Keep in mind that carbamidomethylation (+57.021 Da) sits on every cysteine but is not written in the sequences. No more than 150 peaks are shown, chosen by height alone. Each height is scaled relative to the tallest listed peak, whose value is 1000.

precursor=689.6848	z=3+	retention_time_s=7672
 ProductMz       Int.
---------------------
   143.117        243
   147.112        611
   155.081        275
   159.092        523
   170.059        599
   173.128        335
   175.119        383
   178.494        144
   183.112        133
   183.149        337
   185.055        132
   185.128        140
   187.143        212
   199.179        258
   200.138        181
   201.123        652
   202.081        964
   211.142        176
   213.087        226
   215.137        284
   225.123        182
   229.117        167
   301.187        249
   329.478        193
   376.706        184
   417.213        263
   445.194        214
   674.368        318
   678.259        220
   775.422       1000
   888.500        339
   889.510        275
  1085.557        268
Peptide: SNLFDGNNFGILTVEDLAK
Conf.: highly likely, 90%
Calculated mass: 2066.0320 Da | Mass error: +0.3 ppm | Matched intensity: 44% | Bonds covered: 5 of 18 | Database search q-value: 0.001 | Protein's organism: Glycine max | Order not shown by the fragments: S1-N2, L3-I11, V14-A18
Identified fragments:
y7+: 775.422
b2+: 202.081
y2-NH3+: 201.123
y1+: 147.112
y8+: 888.500
y6+: 674.368
y8+ isotope: 889.510
internal-TVED: 445.194
y2-H2O+: 200.138
b2-NH3+: 185.055

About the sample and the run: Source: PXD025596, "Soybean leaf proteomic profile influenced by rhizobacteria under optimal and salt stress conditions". Origin (species): Glycine max. Sample conditions: material: leaf; setting: growth chamber, vermiculite; time: 28 days after planting. The protease here was trypsin. The instrument in this experiment was Q Exactive HF.